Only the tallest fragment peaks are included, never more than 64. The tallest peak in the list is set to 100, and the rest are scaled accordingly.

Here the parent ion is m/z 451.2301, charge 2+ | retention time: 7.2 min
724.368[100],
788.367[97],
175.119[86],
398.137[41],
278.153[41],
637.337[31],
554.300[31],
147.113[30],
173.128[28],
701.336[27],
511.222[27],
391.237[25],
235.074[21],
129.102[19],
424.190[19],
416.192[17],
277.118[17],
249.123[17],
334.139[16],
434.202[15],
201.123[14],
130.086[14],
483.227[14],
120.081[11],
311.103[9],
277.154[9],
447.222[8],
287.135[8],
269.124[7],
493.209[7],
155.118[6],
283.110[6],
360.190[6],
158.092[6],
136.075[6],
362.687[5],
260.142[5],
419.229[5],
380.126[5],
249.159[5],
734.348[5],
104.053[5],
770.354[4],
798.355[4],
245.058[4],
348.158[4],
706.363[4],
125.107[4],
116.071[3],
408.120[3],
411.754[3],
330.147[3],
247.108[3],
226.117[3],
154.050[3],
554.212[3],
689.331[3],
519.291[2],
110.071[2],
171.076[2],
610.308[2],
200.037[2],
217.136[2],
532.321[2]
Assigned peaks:
* 104.053 = Imm-M
* 129.102 = y1-H2O
* 130.086 = y1-NH3
* 136.075 = Imm-Y
* 147.113 = y1
* 173.128 = a2
* 201.123 = b2
* 260.142 = y2-H2O
* 278.153 = y2
* 330.147 = b3-H2O
* 348.158 = b3
* 380.126 = int. SM(+15.99)Y-H2O
* 391.237 = y3
* 398.137 = int. SM(+15.99)Y
* 419.229 = prec-CH4SO^2
* 424.190 = int. M(+15.99)YL
* 447.222 = b4-CH4SO
* 483.227 = a4
* 493.209 = b4-H2O
* 511.222 = b4
* 554.300 = y4
* 637.337 = y5-CH4SO
* 701.336 = y5
* 724.368 = y6-CH4SO
* 770.354 = y6-H2O
* 788.367 = y6
Putative IDs:
1. LSM(+15.99)YLMK - 99%
PTMs: oxidation on M3 | Chemical formula: C40H68N8O11S2 | Monoisotopic mass: 900.4449 Da | Mass error: +0.8 ppm | Intensity explained: 65% | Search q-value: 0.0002 | Measured neutral mass: 900.446 Da

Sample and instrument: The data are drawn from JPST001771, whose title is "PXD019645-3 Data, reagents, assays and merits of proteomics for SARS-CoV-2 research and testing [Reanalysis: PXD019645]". Sample conditions: material: cells. Enzymatic digestion was performed using trypsin. Recorded on Orbitrap Fusion Lumos.